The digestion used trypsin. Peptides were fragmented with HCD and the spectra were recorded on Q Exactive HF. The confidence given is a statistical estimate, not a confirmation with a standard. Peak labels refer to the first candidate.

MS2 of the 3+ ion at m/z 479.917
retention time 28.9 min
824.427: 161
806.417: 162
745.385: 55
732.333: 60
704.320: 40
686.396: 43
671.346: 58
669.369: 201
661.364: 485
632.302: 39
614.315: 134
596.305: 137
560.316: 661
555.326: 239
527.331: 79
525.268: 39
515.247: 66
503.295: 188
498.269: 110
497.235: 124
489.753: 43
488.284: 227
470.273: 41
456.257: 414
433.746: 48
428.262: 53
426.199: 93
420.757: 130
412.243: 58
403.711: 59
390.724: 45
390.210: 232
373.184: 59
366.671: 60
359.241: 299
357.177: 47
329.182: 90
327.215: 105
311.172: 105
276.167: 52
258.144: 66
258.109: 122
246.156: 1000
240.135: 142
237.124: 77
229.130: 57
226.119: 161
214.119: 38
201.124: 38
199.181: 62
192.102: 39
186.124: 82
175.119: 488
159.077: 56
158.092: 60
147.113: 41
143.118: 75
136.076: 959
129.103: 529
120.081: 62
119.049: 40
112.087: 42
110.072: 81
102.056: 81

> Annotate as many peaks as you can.
136.076	imm Y
560.316	y5
175.119	y1
661.364	y6
390.210	y3
503.295	y4
806.417	y7-H2O
824.427	y7
240.135	b2-H2O
596.305	b6-H2O
614.315	b6
497.235	b5-H2O
258.109	int(ADA)
311.172	b3-H2O
426.199	b4-H2O
329.182	b3
102.056	a1
515.247	b5
258.144	b2
158.092	y1-NH3
373.184	y3-NH3
403.711	y7-H2O^2+
159.077	int(TG)
276.167	y2
357.177	int(ADAV)
112.087	imm R-NH3

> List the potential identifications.
EKADAVYTGLNTR - confident